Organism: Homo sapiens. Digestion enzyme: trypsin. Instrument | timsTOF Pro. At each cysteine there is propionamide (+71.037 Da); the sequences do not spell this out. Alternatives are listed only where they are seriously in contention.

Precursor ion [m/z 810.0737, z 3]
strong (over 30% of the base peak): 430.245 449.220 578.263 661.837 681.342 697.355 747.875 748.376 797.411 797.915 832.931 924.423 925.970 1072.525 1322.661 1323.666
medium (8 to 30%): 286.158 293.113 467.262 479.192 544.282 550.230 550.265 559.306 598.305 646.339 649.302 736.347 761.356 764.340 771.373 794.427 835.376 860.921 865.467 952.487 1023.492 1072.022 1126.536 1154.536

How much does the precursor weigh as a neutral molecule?
Evaluating 3 × (m/z − 1.00728) gives 2427.199 Da.

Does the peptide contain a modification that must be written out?
Negative.

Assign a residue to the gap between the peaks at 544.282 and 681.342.
Peak-to-peak difference 137.060; matches histidine (H), residue mass 137.059.

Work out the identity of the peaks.
430.245 [y4]; 544.282 [y5]; 681.342 [y6]; 794.427 [y7]; 865.467 [y8]; 952.487 [y9]; 1126.536 [y10]; 1322.661 [y12]; 661.837 [y12²⁺]; 697.355 [y13²⁺]; 747.875 [y14²⁺]; 797.411 [y15²⁺]; 832.931 [y16²⁺]; 925.970 [y17²⁺]; 1072.022 [y19²⁺]; 286.158 [b2]; 449.220 [b3]; 578.263 [b4]; 764.340 [b5]; 835.376 [b6]; 550.265 [a4]; 736.347 [a5]; 293.113 [int YE]; 479.192 [int WYE]; 550.230 [int YEWA]; 748.376 [y14²⁺ isotope]; 797.915 [y15²⁺ isotope]; 1072.525 [y19²⁺ isotope]; 1323.666 [y12 isotope]

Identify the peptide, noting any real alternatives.
1) VWYEWAVTAPVCSAIHNPTGR - high, 99%

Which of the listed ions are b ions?
b2, b3, b4, b5 and b6.

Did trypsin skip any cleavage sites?
No missed sites.